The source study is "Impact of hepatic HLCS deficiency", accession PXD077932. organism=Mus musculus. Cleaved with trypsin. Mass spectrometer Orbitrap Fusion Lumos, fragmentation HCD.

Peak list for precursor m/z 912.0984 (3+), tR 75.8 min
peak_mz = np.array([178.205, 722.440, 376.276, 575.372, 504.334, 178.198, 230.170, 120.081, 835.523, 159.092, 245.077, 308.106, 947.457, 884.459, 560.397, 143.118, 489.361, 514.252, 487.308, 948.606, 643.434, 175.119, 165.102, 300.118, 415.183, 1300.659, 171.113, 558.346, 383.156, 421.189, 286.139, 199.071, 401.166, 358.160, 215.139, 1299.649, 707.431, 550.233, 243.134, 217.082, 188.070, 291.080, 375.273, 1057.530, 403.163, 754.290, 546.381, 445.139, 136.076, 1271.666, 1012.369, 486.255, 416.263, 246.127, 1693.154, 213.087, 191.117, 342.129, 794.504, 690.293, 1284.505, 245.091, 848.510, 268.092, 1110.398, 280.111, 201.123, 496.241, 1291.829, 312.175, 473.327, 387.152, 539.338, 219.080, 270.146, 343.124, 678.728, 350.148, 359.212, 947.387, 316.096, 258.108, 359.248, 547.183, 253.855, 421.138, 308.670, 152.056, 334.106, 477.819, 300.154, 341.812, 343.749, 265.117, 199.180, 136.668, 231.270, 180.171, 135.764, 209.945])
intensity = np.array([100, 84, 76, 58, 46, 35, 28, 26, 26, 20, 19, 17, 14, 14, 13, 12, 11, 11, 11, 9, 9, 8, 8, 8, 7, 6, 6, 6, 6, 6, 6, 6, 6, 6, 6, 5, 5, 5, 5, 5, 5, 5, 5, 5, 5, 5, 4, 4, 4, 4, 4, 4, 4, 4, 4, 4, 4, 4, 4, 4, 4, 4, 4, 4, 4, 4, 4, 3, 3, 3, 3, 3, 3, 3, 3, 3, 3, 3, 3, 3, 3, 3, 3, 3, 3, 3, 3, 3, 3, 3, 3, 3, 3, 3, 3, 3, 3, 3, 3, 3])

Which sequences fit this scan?
FC(+57.02)LEGM(+15.99)EESGSEGLDELIFAQK(+229.16) (99%)

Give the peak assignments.
y1 at 376.276, y2 at 504.334, y3 at 575.372, y4 at 722.440, y5 at 835.523, y6 at 948.606, b2 at 308.106, b3 at 421.189, b4 at 550.233, b6 at 754.290, b8 at 1012.369, y1-NH3 at 359.248, y2-NH3 at 487.308, y3-NH3 at 558.346, b6-CH4SO at 690.293, a2 at 280.111, GL-CO internal at 143.118, GL internal at 171.113, ES-H2O internal at 199.071, LE-CO internal at 215.139, ES internal at 217.082, LE internal at 243.134, DE internal at 245.077, GLD internal at 286.139, LEG internal at 300.154, EGM(+15.99)-H2O internal at 316.096, EGM(+15.99) internal at 334.106, LDE internal at 358.160, C(+57.02)LE internal at 403.163, EGLD internal at 415.183, imm F at 120.081, cleaved tag at 230.170

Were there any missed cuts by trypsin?
None.